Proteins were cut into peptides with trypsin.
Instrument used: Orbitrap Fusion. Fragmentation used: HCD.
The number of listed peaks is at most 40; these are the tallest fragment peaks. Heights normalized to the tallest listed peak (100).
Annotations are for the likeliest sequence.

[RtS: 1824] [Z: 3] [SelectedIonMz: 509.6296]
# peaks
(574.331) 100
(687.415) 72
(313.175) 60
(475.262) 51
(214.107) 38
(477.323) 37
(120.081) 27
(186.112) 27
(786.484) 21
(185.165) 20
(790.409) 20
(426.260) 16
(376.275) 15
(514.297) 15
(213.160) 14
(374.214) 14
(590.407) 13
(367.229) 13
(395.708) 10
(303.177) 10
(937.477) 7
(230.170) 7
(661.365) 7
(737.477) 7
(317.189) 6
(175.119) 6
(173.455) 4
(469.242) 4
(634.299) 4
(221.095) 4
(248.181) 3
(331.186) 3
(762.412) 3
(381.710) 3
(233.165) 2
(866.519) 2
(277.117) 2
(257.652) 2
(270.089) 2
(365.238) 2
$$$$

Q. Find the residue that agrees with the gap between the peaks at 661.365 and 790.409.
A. The difference is 129.044, which corresponds to glutamate (E), residue mass 129.043.

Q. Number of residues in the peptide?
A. The peptide has 8 residues.

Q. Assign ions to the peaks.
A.
Imm-F 120.081
intact tag 230.170
b2 2+ 257.652
b3 2+ 331.186
b1 367.229
y1 376.275
b4 2+ 395.708
b5 2+ 469.242
y2 477.323
b2 514.297
y3 590.407
b3 661.365
y4 737.477
a4 762.412
b4 790.409
y5 866.519
b5 937.477

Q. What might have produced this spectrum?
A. (+229.16)-HFFEFLTK(+229.16) (99%)